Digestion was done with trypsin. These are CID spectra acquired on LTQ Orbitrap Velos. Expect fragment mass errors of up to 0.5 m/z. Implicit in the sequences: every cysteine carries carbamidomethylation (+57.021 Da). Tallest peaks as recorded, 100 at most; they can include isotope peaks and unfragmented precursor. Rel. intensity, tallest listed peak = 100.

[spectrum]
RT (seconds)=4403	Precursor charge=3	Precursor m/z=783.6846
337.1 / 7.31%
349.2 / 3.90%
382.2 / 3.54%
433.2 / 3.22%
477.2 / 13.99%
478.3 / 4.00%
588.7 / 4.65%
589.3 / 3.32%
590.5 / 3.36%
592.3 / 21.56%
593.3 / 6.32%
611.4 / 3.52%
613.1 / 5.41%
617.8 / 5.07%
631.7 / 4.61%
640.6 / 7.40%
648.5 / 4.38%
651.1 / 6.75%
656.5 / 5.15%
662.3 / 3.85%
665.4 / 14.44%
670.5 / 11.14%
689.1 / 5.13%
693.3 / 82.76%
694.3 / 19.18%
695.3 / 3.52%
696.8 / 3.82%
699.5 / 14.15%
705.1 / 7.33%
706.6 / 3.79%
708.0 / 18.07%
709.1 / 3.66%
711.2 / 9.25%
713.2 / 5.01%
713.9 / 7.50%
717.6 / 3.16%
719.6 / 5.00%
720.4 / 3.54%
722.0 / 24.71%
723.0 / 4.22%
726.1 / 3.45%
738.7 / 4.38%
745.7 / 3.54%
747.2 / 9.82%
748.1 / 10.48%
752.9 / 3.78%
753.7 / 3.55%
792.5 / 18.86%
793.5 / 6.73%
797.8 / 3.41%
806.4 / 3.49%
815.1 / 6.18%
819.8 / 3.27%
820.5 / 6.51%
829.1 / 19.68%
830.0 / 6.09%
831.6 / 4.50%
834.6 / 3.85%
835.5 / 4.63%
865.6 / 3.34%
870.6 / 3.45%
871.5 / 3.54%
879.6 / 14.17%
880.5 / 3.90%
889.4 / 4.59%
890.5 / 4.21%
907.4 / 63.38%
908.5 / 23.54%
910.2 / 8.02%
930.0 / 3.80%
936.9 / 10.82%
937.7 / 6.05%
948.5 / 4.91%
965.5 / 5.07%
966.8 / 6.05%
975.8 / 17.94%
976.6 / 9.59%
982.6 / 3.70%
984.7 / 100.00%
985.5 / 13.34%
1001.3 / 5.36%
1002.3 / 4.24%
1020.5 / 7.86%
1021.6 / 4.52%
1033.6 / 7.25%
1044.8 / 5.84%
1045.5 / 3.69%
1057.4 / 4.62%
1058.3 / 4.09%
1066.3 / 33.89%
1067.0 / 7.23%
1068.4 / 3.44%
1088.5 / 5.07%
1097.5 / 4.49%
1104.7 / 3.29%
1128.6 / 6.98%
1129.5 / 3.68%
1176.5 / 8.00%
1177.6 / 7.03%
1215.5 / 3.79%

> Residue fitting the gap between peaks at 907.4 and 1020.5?
The gap equals 113.1 and corresponds to leucine or isoleucine (L/I), which has a residue mass of 113.1.

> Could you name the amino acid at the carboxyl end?
Arginine, symbol R.

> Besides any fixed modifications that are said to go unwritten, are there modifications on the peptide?
No modifications to list.

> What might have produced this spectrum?
1. FAYPSDHFYSNLDVTDQSSR	99%

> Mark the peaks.
349.2 (y3+ +SSR); 477.2 (y4+ +Q); 592.3 (y5+ +D); 693.3 (y6+ +T); 792.5 (y7+ +V); 907.4 (y8+ +D); 1020.5 (y9+ +L); 984.7 (y17++); 1066.3 (y18++ +Y); 711.2 (y18+++); 382.2 (b3+ +FAY); 1215.5 (b10+); 665.4 (b11++ +N); 722.0 (b12++ +L); 829.1 (b14++ +DV); 879.6 (b15++ +T); 936.9 (b16++ +D); 889.4 (y8-H2O+); 478.3 (y4+ iso1); 593.3 (y5+ iso1); 694.3 (y6+ iso1); 793.5 (y7+ iso1); 908.5 (y8+ iso1); 1021.6 (y9+ iso1)

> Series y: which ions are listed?
y3, y4, y5, y6, y7, y8, y9, y17 and y18.

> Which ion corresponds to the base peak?
That's y17++ at m/z 984.7, in other words the last 17 residues (PSDHFYSNLDVTDQSSR), charge 2+.

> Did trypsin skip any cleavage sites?
Missed sites: 0.